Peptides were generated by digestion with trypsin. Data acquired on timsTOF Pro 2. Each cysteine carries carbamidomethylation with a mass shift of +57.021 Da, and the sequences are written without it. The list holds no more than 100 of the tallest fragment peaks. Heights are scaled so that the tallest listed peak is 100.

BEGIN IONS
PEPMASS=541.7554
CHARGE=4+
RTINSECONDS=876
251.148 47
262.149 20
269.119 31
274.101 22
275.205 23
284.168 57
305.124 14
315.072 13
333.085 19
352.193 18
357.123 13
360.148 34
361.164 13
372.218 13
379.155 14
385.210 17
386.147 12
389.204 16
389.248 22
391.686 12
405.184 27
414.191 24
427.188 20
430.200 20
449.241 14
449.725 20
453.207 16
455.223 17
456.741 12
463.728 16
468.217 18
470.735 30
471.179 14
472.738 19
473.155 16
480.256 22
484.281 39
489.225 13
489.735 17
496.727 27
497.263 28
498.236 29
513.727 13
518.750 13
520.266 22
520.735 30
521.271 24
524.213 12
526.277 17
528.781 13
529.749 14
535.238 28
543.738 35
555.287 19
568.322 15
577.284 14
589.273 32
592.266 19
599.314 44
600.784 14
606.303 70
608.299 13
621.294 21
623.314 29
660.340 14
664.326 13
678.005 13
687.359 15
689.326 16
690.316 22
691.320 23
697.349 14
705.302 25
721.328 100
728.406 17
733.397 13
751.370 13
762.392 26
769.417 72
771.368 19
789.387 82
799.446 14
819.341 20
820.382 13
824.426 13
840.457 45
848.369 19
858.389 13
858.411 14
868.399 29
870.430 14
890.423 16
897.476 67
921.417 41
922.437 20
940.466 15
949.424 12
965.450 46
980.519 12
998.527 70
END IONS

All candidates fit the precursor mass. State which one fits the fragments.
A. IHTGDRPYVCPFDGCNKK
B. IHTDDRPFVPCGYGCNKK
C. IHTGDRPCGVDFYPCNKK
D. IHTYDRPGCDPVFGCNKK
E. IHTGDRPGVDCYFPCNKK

A fits best.

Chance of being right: 99%
Annotated peaks: 251.148 is b2 | 274.101 is internal-TGD | 275.205 is y2 | 333.085 is internal-DGC | 352.193 is b3 | 361.164 is y6²⁺ | 372.218 is y3-NH3 | 389.204 is b7²⁺ | 389.248 is y3 | 430.200 is internal-TGDR | 470.735 is b8²⁺ | 520.266 is b9²⁺ | 589.273 is y5-NH3 | 606.303 is y5 | 721.328 is y6 | 868.399 is y7 | 922.437 is b8-H2O | 940.466 is b8 | 965.450 is y8